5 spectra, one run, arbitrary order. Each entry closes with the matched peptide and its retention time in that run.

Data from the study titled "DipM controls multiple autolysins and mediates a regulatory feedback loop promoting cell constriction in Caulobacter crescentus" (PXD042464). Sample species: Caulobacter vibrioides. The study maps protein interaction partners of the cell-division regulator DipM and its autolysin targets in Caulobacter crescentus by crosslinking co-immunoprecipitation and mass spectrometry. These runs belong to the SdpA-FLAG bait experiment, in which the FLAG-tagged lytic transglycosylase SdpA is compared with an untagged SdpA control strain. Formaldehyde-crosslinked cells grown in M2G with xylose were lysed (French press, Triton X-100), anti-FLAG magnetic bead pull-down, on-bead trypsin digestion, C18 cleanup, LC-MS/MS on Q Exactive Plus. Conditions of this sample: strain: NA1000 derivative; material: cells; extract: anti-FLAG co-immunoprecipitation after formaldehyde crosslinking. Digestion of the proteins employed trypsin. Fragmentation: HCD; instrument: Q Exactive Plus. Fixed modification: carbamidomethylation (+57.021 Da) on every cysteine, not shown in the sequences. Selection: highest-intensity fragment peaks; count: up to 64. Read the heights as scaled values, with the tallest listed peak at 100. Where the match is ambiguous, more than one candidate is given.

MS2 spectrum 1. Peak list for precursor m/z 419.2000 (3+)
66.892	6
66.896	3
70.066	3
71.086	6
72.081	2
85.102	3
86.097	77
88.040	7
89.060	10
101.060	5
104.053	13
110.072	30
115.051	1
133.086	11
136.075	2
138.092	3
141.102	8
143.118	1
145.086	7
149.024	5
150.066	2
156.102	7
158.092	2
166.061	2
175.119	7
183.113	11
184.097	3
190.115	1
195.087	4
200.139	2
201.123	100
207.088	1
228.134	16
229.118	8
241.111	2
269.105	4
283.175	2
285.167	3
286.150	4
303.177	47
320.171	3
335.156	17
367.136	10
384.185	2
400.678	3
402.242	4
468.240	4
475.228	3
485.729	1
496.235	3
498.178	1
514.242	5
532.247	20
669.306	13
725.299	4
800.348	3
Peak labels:
201.123	a2
86.097	Imm-L/I
303.177	y2
110.072	Imm-H
532.247	y5
335.156	y6++
228.134	int. LGG
104.053	Imm-M
669.306	y6
367.136	int. HGGD
229.118	b2
175.119	y1
88.040	a1
514.242	y10++
269.105	int. MH
195.087	int. HG
286.150	y2-NH3
400.678	y7++
285.167	y2-H2O
475.228	y4
800.348	y7
158.092	y1-NH3
241.111	int. MH-CO
115.051	int. GG
485.729	y9++
Proposed sequence: DLGGLMHGGDQR - very high, 99%
Elution time: 24.2 minutes

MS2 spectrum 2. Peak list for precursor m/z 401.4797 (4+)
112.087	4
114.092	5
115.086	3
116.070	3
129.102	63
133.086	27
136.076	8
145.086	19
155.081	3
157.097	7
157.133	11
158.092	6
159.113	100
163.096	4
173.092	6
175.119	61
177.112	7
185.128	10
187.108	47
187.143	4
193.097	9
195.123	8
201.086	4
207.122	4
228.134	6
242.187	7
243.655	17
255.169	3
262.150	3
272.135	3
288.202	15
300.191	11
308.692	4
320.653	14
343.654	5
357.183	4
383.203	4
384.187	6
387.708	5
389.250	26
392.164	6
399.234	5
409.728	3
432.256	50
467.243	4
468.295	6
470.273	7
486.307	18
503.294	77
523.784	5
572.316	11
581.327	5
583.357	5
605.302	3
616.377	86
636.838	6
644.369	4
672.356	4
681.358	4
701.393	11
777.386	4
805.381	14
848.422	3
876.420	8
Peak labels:
175.119	y1
389.250	y3
486.307	y4
243.655	y4++
288.202	y2
572.316	y10-H2O++
136.076	Imm-Y
242.187	b2
468.295	y4-H2O
158.092	y1-NH3
636.838	y11-H2O++
523.784	b9++
581.327	y10++
112.087	Imm-R-NH3
672.356	y12-H2O++
681.358	y12++
409.728	b7++
Proposed sequence: LKAEGYRVEAPTIR - very high, 99%
Probably co-isolated: SVIAGLSR/2 at m/z 401.74, with b2 187.108, y2 262.150, b3 300.191, y4 432.256, y5 503.294, y6 616.377
Elution time: 23.9 minutes

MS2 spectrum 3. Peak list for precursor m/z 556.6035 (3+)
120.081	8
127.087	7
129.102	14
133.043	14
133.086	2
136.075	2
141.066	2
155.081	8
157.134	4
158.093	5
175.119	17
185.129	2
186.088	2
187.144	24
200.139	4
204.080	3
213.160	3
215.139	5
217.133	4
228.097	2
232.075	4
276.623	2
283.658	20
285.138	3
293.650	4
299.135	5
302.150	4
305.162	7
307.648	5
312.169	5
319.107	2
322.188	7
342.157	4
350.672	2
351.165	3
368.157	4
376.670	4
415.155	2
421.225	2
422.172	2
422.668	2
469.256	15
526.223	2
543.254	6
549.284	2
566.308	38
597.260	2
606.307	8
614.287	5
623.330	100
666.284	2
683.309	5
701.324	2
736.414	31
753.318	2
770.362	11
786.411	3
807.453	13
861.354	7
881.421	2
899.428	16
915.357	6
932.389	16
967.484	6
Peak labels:
623.330	y5
566.308	y4
736.414	y6
283.658	y4++
175.119	y1
932.389	b9
469.256	y3
133.043	Imm-C(cam)
807.453	y7
155.081	int. GP
606.307	y5-NH3
120.081	Imm-F
322.188	y2
861.354	b8
127.087	int. GP-CO
305.162	y2-NH3
967.484	y8
543.254	b5
915.357	b9-NH3
299.135	b6-NH3++
614.287	b6
312.169	y5++
307.648	b6++
683.309	b7-H2O
158.093	y1-NH3
232.075	int. CA
157.134	int. AI-CO
342.157	b7-H2O++
302.150	int. GPF
200.139	b2
204.080	int. CA-CO
351.165	b7++
597.260	b6-NH3
701.324	b7
319.107	int. ASC
422.668	b8-NH3++
549.284	y4-NH3
185.129	int. AI
186.088	int. NA
415.155	int. DNNA
526.223	b5-NH3
422.172	b8-H2O++
Proposed sequence: AKDNNASCAIGPFFR - high, 95%
Elution time: 36.9 minutes

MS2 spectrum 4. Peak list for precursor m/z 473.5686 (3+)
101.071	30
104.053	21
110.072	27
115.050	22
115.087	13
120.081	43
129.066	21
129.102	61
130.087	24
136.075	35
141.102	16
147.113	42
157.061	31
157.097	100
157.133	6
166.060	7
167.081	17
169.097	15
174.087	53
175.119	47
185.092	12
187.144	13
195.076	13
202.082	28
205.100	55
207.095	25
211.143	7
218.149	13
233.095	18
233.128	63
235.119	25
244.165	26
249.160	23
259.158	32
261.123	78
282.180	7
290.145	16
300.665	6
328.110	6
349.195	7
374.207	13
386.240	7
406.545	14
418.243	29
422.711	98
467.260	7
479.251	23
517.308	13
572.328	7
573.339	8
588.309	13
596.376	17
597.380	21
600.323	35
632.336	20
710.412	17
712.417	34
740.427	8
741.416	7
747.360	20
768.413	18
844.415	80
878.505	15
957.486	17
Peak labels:
422.711	y7++
844.415	y7
174.087	a2
175.119	y1
136.075	Imm-Y
259.158	y4++
418.243	y3
202.082	b2
479.251	y8++
747.360	y6
632.336	y5
290.145	y2
406.545	y10+++
374.207	int. PYL
517.308	y4
Proposed sequence: NSPYLPDDVKDR - very high, 99%
Elution time: 21.3 minutes

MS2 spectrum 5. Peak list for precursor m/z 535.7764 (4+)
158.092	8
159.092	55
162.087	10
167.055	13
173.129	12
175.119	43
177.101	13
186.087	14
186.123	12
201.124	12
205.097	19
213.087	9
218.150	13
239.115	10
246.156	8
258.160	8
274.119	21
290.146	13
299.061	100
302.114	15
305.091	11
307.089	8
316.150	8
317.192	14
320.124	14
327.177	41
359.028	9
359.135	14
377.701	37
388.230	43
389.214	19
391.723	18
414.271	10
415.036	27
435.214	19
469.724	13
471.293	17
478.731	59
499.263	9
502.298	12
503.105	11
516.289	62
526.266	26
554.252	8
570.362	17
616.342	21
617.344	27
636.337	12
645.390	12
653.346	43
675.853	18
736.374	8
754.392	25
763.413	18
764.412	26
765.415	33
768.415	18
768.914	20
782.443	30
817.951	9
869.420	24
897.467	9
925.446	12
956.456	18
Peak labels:
159.092	Imm-W
765.415	y8-NH3
782.443	y8
768.914	y16++ 13C
205.097	b2
675.853	y14++
768.415	y16++
391.723	y8++
471.293	y5
570.362	y6
302.114	b3-H2O
359.135	int. GDW
320.124	b3
177.101	a2
218.150	y2
201.124	y2-NH3
414.271	y4
817.951	y17++
897.467	y9
Proposed sequence: FGDWVGKGPNGKDPDVGPVAK - very high, 99%
Probably co-isolated: SGCFNLVDR/2 at m/z 534.25, with y1 175.119, y2 290.146, b3 305.091, y3 389.214, y4 502.298, y5 616.342, y6 763.413
Elution time: 28.9 minutes